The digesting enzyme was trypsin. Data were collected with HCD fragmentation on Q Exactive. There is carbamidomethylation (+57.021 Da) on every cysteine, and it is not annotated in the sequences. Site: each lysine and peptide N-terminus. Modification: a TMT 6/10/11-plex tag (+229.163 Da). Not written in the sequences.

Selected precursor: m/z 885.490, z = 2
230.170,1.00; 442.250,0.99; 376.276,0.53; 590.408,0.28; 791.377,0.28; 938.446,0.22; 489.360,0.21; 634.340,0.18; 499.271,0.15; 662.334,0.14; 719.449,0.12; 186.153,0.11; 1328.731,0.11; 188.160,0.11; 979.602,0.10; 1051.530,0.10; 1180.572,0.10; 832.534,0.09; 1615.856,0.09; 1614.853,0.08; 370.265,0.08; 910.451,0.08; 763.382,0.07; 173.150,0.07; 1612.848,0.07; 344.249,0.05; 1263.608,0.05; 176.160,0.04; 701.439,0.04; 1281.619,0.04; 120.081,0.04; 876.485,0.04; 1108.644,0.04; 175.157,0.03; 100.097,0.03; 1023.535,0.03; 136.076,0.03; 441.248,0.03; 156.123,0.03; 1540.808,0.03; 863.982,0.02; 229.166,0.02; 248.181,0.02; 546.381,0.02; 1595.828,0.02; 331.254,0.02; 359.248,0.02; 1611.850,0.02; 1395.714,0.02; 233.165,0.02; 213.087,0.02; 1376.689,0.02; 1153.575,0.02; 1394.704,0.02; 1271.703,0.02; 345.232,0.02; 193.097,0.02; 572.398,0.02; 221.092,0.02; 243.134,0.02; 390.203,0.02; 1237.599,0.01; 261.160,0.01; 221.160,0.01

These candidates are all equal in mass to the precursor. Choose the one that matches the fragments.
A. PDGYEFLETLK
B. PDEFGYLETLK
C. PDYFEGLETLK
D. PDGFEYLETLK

PDGYEFLETLK, listed as A.

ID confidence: almost certain, 99%
Identified fragments: 120.081 imm(F); 136.076 imm(Y); 193.097 int(GY-28); 221.092 int(GY); 230.170 tag ion; 233.165 int(FL-28); 243.134 int(LE); 261.160 int(FL); 359.248 y1-17; 376.276 y1; 390.203 int(EFL); 442.250 b2; 489.360 y2; 499.271 b3; 572.398 y3-18; 590.408 y3; 634.340 a4; 662.334 b4; 701.439 y4-18; 719.449 y4; 763.382 a5; 791.377 b5; 832.534 y5; 876.485 parent-18^2; 910.451 a6; 938.446 b6; 979.602 y6; 1023.535 a7; 1051.530 b7; 1108.644 y7; 1180.572 b8; 1263.608 b9-18; 1271.703 y8; 1281.619 b9; 1328.731 y9; 1376.689 b10-18; 1394.704 b10; 1395.714 b10 13C